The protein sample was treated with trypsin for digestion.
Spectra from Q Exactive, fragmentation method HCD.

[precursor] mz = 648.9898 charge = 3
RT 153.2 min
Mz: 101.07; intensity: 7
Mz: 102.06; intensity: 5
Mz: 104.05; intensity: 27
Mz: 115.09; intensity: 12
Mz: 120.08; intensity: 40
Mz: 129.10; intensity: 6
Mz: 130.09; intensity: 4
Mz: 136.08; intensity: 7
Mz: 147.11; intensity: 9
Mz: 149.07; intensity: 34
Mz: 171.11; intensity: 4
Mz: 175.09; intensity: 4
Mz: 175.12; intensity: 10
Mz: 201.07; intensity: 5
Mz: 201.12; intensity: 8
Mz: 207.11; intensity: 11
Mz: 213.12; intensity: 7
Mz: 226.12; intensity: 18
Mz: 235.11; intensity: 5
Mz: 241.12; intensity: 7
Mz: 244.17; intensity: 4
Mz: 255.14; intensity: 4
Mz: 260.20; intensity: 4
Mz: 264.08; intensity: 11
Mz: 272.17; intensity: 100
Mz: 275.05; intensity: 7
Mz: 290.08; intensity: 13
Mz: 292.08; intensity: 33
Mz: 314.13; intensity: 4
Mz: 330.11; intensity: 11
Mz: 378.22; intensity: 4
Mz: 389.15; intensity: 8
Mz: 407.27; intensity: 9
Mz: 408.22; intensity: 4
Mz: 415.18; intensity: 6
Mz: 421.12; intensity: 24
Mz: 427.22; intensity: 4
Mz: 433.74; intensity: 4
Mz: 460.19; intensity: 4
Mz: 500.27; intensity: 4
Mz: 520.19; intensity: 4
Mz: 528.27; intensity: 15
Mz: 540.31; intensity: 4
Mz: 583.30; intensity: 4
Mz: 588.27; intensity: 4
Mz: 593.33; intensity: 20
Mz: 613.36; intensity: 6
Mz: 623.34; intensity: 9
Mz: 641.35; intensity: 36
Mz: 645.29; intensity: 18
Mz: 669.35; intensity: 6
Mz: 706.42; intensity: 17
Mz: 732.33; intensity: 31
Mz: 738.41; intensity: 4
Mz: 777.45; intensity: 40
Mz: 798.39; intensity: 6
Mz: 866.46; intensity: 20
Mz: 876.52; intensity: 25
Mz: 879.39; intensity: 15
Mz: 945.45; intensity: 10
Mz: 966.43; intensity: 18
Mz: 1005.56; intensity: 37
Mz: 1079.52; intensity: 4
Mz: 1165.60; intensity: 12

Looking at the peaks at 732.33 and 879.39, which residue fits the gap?
They sit 147.06 apart, and that matches phenylalanine (F) (residue mass 147.07).

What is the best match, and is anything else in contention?
TPTDILPQISFSGSNDPR (0.90)

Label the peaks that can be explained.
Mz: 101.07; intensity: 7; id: imm Q
Mz: 102.06; intensity: 5; id: none
Mz: 104.05; intensity: 27; id: none
Mz: 115.09; intensity: 12; id: none
Mz: 120.08; intensity: 40; id: imm F
Mz: 129.10; intensity: 6; id: none
Mz: 130.09; intensity: 4; id: none
Mz: 136.08; intensity: 7; id: none
Mz: 147.11; intensity: 9; id: none
Mz: 149.07; intensity: 34; id: none
Mz: 171.11; intensity: 4; id: a2
Mz: 175.09; intensity: 4; id: none
Mz: 175.12; intensity: 10; id: y1
Mz: 201.07; intensity: 5; id: none
Mz: 201.12; intensity: 8; id: none
Mz: 207.11; intensity: 11; id: none
Mz: 213.12; intensity: 7; id: none
Mz: 226.12; intensity: 18; id: none
Mz: 235.11; intensity: 5; id: none
Mz: 241.12; intensity: 7; id: none
Mz: 244.17; intensity: 4; id: none
Mz: 255.14; intensity: 4; id: y2-NH3
Mz: 260.20; intensity: 4; id: none
Mz: 264.08; intensity: 11; id: none
Mz: 272.17; intensity: 100; id: y2
Mz: 275.05; intensity: 7; id: none
Mz: 290.08; intensity: 13; id: none
Mz: 292.08; intensity: 33; id: none
Mz: 314.13; intensity: 4; id: int(PTD)
Mz: 330.11; intensity: 11; id: none
Mz: 378.22; intensity: 4; id: none
Mz: 389.15; intensity: 8; id: none
Mz: 407.27; intensity: 9; id: none
Mz: 408.22; intensity: 4; id: none
Mz: 415.18; intensity: 6; id: b4
Mz: 421.12; intensity: 24; id: none
Mz: 427.22; intensity: 4; id: int(PTDI)
Mz: 433.74; intensity: 4; id: none
Mz: 460.19; intensity: 4; id: none
Mz: 500.27; intensity: 4; id: a5
Mz: 520.19; intensity: 4; id: none
Mz: 528.27; intensity: 15; id: b5
Mz: 540.31; intensity: 4; id: int(PTDIL)
Mz: 583.30; intensity: 4; id: none
Mz: 588.27; intensity: 4; id: y5
Mz: 593.33; intensity: 20; id: none
Mz: 613.36; intensity: 6; id: a6
Mz: 623.34; intensity: 9; id: b6-H2O
Mz: 641.35; intensity: 36; id: b6
Mz: 645.29; intensity: 18; id: y6
Mz: 669.35; intensity: 6; id: none
Mz: 706.42; intensity: 17; id: none
Mz: 732.33; intensity: 31; id: y7
Mz: 738.41; intensity: 4; id: b7
Mz: 777.45; intensity: 40; id: none
Mz: 798.39; intensity: 6; id: none
Mz: 866.46; intensity: 20; id: b8
Mz: 876.52; intensity: 25; id: none
Mz: 879.39; intensity: 15; id: y8
Mz: 945.45; intensity: 10; id: none
Mz: 966.43; intensity: 18; id: y9
Mz: 1005.56; intensity: 37; id: none
Mz: 1079.52; intensity: 4; id: y10
Mz: 1165.60; intensity: 12; id: none
Probable second peptide in the scan: MC[+57.0215]EVALGEFLK (2+, m/z 648.82): 147.11 (y1), 260.20 (y2), 292.08 (b2), 407.27 (y3), 421.12 (b3), 520.19 (b4), 593.33 (y5), 706.42 (y6), 777.45 (y7), 876.52 (y8), 1005.56 (y9), 1165.60 (y10)